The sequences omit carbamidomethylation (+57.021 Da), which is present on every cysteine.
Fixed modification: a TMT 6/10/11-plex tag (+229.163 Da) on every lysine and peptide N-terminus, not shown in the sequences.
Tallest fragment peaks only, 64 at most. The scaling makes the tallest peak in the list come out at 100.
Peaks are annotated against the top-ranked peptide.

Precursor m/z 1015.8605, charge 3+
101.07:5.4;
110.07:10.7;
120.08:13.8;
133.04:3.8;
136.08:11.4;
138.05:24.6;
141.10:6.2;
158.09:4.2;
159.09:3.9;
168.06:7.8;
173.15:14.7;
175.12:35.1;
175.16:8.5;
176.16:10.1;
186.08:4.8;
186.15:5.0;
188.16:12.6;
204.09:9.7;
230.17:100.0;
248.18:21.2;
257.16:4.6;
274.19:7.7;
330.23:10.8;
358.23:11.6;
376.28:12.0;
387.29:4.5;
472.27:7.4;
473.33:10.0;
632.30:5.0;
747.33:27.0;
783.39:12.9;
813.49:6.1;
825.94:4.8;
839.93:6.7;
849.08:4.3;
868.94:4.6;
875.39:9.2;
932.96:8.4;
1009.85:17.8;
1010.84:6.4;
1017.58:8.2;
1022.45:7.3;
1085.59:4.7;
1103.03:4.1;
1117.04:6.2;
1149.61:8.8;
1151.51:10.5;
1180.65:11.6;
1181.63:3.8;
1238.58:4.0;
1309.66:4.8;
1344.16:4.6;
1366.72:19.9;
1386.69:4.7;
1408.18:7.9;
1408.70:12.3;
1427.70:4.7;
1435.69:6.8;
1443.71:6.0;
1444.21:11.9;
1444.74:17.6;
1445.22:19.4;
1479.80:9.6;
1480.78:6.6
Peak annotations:
175.12,y1 +R
274.19,y2 +V
358.23,b1 +Q
472.27,b2 +N
632.30,b3 +C
747.33,b4 +D
875.39,b5 +Q
1022.45,b6 +F
1151.51,b7 +E
839.93,b10^2 +KLG
1386.69,b19^2
158.09,y1-NH3
257.16,y2-NH3
1427.70,b20-NH3^2
330.23,a1
1009.85,prec-H2O^3
101.07,Q immonium
120.08,F immonium
133.04,C(cam) immonium
136.08,Y immonium
230.17,tag ion
Potential peptides:
1. QNCDQFEKLGEYGFQNELIVR - very likely, 90%
Mods: only the fixed ones
Formula: C129[13C]8H211N33[15N]2O41S
Theoretical neutral mass: 3044.5432 Da
Precursor mass error: +5.4 ppm
Explained intensity: 44%
Backbone bonds with an ion: 10 of 20
Protein match: Albumin (ALB, B0JYQ0)
Position in protein: 413-433
Taxon: Bos taurus

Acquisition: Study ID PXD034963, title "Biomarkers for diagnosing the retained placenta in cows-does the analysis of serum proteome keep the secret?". The sample was obtained from Bos taurus. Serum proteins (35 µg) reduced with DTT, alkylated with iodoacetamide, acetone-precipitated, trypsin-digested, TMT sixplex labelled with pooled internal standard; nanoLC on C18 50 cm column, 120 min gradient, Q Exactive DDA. Sample details: material: serum; time: 12-24 h after calving; mixed groups: retained placenta and physiologic puerperium samples plus pooled internal standard. Enzyme used for proteolysis: trypsin. The instrument in this experiment was Q Exactive.